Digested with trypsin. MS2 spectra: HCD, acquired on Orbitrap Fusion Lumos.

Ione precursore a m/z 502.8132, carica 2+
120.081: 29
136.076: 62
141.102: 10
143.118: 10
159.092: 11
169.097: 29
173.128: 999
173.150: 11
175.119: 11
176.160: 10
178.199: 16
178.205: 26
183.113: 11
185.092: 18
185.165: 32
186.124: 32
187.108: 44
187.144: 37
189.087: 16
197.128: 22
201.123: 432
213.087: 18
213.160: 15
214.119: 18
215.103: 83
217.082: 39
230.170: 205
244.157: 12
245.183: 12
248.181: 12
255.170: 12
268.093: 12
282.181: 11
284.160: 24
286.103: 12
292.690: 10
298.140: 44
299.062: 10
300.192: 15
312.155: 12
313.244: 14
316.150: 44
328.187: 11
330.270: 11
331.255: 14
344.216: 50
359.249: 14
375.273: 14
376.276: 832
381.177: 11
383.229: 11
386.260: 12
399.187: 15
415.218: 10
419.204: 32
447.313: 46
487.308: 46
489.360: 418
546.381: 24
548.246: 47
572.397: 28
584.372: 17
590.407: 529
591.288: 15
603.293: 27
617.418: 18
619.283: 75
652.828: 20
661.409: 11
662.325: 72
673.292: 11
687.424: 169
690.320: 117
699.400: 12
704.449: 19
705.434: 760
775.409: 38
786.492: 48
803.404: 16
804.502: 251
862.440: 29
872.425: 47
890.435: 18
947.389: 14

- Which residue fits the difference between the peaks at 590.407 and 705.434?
  For a gap of 115.027, the match is aspartate (D), with residue mass 115.027.

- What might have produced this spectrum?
  SLVDTLK(+229.16)
Confidence in the match: 95%
Alternative assignments: none close

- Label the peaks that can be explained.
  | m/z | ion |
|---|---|
| 376.276 | y1 |
| 489.360 | y2 |
| 590.407 | y3 |
| 705.434 | y4 |
| 804.502 | y5 |
| 201.123 | b2 |
| 300.192 | b3 |
| 415.218 | b4 |
| 359.249 | y1-NH3 |
| 572.397 | y3-H2O |
| 687.424 | y4-H2O |
| 344.216 | y4-H2O 2+ |
| 786.492 | y5-H2O |
| 183.113 | b2-H2O |
| 282.181 | b3-H2O |
| 173.128 | a2 |
| 185.165 | internal LV-CO |
| 187.108 | internal VD-CO |
| 189.087 | internal DT-CO |
| 213.160 | internal LV |
| 215.103 | internal VD |
| 217.082 | internal DT |
| 298.140 | internal VDT-H2O |
| 316.150 | internal VDT |
| 328.187 | internal LVD |
| 230.170 | tag ion |

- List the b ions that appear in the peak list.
  b2, b3 and b4.